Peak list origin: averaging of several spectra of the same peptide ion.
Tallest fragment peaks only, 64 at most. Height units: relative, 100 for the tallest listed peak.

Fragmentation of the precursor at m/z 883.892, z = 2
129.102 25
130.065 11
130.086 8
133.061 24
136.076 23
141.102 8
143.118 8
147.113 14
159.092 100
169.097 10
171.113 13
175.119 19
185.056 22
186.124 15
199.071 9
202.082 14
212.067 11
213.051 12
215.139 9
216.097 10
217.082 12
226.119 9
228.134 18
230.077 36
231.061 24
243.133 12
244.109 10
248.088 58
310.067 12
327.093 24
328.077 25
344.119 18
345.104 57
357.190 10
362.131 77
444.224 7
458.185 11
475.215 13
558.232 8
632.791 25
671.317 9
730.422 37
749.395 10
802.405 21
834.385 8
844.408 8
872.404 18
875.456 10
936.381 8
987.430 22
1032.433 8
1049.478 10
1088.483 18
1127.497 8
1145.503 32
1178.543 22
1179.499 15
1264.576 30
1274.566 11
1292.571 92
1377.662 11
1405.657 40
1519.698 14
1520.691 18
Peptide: LGWSQYHDTGFINN[+0.9840]N
Confidence: leaning, 75%
Alternative assignments: LGWSQYHDTGFINNN[+0.9840] (doubtful, 25%)
Source protein: Outer membrane protein A (ompA, P0A910)
Position in protein: 34-48
Ion assignments, assuming the first:
y1	133.06
imm. Y	136.08
a2	143.12
imm. W	159.09
b2	171.11
int DT-H2O	199.07
int SQ	216.10
int DT	217.08
int IN	228.13
y2-H2O	230.08
y2-NH3	231.06
int GW	244.11
y2	248.09
y3-H2O	344.12
y3-NH3	345.10
b3	357.19
y3	362.13
b4	444.22
y4-NH3	458.19
y4	475.22
a7	844.41
b7	872.40
b8	987.43
y9	1032.43
b9	1088.48
b10-H2O	1127.50
b10	1145.50
a11	1264.58
b11-H2O	1274.57
b11	1292.57
a12	1377.66
b12	1405.66
b13	1519.70
b13+i	1520.69

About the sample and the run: This one is from Escherichia coli. How were the ions fragmented? By HCD.